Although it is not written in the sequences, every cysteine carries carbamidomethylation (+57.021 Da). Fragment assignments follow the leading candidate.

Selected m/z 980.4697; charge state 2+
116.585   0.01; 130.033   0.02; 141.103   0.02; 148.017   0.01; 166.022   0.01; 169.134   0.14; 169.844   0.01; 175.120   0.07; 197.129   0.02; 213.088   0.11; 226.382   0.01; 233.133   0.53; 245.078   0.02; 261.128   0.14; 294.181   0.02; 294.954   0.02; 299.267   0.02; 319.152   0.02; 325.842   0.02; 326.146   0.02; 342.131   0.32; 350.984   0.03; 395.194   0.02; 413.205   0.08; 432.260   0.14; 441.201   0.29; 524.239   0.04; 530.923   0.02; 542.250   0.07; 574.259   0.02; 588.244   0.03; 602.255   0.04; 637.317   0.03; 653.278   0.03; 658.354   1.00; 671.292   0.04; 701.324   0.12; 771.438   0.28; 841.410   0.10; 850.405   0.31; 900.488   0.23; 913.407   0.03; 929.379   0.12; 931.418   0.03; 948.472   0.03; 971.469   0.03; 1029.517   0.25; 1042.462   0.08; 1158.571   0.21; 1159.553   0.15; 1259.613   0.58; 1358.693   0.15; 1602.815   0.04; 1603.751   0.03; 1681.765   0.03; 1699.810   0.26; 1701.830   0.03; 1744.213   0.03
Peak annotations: y1 = 175.120, y4 = 432.260, y6 = 658.354, y7 = 771.438, y8 = 900.488, y9 = 1029.517, y10 = 1158.571, y11 = 1259.613, y12 = 1358.693, y15 = 1699.810, y15 2+ = 850.405, b2 = 261.128, b5 = 602.255, b6 = 701.324, b8 = 931.418, y15-H2O = 1681.765, y15-H2O 2+ = 841.410, b2-CH4SO = 197.129, b3-CH4SO = 294.181, b8-H2O = 913.407, b9-H2O = 1042.462, a2 = 233.133, a5 = 574.259, prec-CH4SO 2+ = 948.472, prec-H2O 2+ = 971.469, int. PD = 213.088, int. DE = 245.078, int. PDE = 342.131, int. PDEV = 441.201, int. PDEVT = 542.250, int. PDEVTE = 671.292
Interpretation: M(+15.99)LPDEVTEEELPEGTVR
Probability correct: 99%
Could also be: n/a
Calculated mass: 1958.9143 Da | Explained intensity: 85% | Protein: Glycosyl-phosphatidylinositol-anchored molecule-like protein (GML, Q99445) | Protein's organism: Homo sapiens

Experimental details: Sample: Homo sapiens. These are HCD spectra.